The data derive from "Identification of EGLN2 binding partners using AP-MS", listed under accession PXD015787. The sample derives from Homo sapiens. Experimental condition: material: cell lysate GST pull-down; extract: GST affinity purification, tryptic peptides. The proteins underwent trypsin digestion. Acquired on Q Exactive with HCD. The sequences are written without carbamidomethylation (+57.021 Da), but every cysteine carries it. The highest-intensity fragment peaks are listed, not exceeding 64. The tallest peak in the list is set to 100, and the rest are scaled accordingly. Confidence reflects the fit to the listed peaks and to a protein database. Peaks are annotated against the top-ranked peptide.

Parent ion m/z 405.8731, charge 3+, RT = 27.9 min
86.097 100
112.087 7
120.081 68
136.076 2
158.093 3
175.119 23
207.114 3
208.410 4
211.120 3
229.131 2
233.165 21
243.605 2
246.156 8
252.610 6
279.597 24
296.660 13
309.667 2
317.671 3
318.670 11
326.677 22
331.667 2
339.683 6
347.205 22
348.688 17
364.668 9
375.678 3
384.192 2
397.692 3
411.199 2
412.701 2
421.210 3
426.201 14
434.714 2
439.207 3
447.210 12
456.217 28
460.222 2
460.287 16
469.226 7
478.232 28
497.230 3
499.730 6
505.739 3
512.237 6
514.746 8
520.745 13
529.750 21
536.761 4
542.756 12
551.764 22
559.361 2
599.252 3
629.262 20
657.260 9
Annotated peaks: 175.119 -> y1 +R; 246.156 -> y2 +A; 347.205 -> y3 +T; 460.287 -> y4 +L; 559.361 -> y5 +V; 434.714 -> y8++ +GD[Cation:Ca]V; 478.232 -> y9++ +S; 551.764 -> y10++ +F; 657.260 -> b6; 158.093 -> y1-NH3; 229.131 -> y2-NH3; 397.692 -> y7-NH3++; 426.201 -> y8-NH3++; 469.226 -> y9-H2O++; 542.756 -> y10-H2O++; 233.165 -> a2; 629.262 -> a6; 86.097 -> imm(L/I); 112.087 -> imm(R-NH3); 120.081 -> imm(F)
First choice: LFSGDVVLTAR with a calcium ion in place of two protons (+37.947 Da) (unlocalised)
Probability correct: 90%
Other candidates: none close
Protein: Carbonyl reductase [NADPH] 1 (CBR1, P16152); Observed mass: 1214.597 Da